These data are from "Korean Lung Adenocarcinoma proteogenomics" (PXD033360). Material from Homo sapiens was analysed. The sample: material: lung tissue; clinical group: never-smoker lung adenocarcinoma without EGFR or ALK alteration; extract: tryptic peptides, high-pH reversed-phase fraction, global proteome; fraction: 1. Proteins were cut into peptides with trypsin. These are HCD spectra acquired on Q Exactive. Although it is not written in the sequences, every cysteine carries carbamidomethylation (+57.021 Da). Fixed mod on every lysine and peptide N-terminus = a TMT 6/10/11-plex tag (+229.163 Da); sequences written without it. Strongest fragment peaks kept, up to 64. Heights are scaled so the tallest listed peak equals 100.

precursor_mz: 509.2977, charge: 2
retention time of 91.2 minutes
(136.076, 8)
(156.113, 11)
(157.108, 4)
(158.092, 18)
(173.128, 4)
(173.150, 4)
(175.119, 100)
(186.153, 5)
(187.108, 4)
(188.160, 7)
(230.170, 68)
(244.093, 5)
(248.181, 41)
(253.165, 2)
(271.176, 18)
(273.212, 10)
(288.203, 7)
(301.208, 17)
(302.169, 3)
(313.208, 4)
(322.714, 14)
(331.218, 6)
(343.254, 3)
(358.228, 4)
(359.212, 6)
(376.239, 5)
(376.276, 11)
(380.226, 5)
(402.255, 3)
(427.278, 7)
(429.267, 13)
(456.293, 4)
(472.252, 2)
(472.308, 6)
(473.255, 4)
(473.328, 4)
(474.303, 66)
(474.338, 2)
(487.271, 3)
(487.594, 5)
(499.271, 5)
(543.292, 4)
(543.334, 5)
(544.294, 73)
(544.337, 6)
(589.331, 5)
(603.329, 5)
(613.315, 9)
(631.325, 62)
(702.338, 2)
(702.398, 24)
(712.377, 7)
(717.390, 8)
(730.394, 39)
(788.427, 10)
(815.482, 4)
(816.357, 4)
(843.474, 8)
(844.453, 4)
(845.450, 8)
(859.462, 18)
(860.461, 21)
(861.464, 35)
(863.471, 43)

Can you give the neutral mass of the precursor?
Evaluating 2 × (m/z − 1.00728) gives 1016.581 Da.

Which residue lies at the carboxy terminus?
Arginine [R].

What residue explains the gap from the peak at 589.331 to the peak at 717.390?
Taking the difference yields 128.059, in agreement with glutamine (Q), residue mass 128.059.

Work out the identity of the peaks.
175.119: y1 +R, 288.203: y2 +L, 474.303: y4 +SV, 589.331: y5 +D, 717.390: y6 +Q, 301.208: b1 +A, 429.267: b2 +Q, 544.294: b3 +D, 631.325: b4 +S, 730.394: b5 +V, 843.474: b6 +L, 157.108: y1-H2O, 158.092: y1-NH3, 271.176: y2-NH3, 456.293: y4-H2O, 613.315: b4-H2O, 712.377: b5-H2O, 273.212: a1, 603.329: a4, 702.398: a5, 815.482: a6, 187.108: int. SV, 244.093: int. QD, 230.170: whole tag

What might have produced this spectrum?
AQDSVLR (prob. 99%)

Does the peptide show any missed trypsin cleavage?
No missed sites.